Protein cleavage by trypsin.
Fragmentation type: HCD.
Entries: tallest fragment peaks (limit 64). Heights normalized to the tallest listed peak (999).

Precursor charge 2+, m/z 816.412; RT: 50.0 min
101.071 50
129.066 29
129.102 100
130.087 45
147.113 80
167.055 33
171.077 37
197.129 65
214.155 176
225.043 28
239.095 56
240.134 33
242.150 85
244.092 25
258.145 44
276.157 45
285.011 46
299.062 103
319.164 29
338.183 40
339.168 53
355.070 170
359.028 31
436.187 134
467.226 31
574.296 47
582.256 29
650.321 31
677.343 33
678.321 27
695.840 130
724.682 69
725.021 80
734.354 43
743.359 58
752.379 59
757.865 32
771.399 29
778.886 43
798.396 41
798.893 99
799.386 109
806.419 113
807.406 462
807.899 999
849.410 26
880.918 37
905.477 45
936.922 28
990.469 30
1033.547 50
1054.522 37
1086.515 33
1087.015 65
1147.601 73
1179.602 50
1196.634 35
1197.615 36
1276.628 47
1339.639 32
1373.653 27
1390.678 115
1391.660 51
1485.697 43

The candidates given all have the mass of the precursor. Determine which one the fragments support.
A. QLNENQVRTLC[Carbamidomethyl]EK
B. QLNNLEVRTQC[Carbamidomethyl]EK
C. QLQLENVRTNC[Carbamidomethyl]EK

A, which is QLNENQVRTLC[Carbamidomethyl]EK.

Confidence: almost certain, 99%
Ions assigned: a_1 101.071, y_1-H2O 129.102, y_1-NH3 130.087, y_1 147.113, a_2 214.155, b_2 242.150, int(NE) 244.092, y_2-H2O 258.145, y_2 276.157, b_3-H2O 338.183, b_3-NH3 339.168, y_3 436.187, b_4-H2O 467.226, y_9²⁺ 574.296, b_5-NH3 582.256, y_5 650.321, y_11²⁺ 695.840, b_12-H2O²⁺ 734.354, b_12²⁺ 743.359, y_12²⁺ 752.379, y_6 806.419, precursor-H2O²⁺ 807.406, precursor-NH3²⁺ 807.899, y_7 905.477, y_8 1033.547, y_9 1147.601, b_10-NH3 1179.602, b_10 1196.634, y_10 1276.628, b_11-NH3 1339.639, y_11-NH3 1373.653, y_11 1390.678, b_12 1485.697